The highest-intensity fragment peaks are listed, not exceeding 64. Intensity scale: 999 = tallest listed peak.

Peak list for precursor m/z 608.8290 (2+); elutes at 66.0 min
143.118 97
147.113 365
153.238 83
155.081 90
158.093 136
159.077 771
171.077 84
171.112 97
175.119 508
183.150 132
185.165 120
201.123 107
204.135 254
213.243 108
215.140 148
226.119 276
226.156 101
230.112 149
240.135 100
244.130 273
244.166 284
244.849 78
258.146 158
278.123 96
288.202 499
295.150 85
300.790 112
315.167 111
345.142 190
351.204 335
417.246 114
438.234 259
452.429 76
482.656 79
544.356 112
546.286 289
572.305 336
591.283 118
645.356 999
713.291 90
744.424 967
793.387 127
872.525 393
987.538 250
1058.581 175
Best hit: SAADKVVEEIR (prob. 0.99)
Molecular formula: C51H89N15O19 | Calculated monoisotopic mass: 1215.6459 Da | Precursor mass error: -2.0 ppm | Backbone bonds with an ion: 9 of 10 | Protein's organism: Rattus norvegicus | Measured neutral mass: 1215.643 Da
Ion assignments:
143.118 97 none
147.113 365 none
153.238 83 none
155.081 90 none
158.093 136 y1-NH3
159.077 771 b2
171.077 84 none
171.112 97 none
175.119 508 y1
183.150 132 none
185.165 120 none
201.123 107 none
204.135 254 none
213.243 108 none
215.140 148 none
226.119 276 none
226.156 101 none
230.112 149 b3
240.135 100 none
244.130 273 int. DK
244.166 284 none
244.849 78 none
258.146 158 none
278.123 96 none
288.202 499 y2
295.150 85 none
300.790 112 none
315.167 111 int. ADK
345.142 190 b4
351.204 335 none
417.246 114 y3
438.234 259 none
452.429 76 none
482.656 79 none
544.356 112 none
546.286 289 y4
572.305 336 b6
591.283 118 none
645.356 999 y5
713.291 90 none
744.424 967 y6
793.387 127 none
872.525 393 y7
987.538 250 y8
1058.581 175 y9

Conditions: The sample was sourced from Rattus norvegicus. Recorded for this sample: strain: Sprague-Dawley; material: liver; treatment: none (standard diet alone); dose: 0 mg/kg body weight; medium: standard diet; time: 12 weeks. Digest: trypsin. Data were collected with HCD fragmentation on Q Exactive.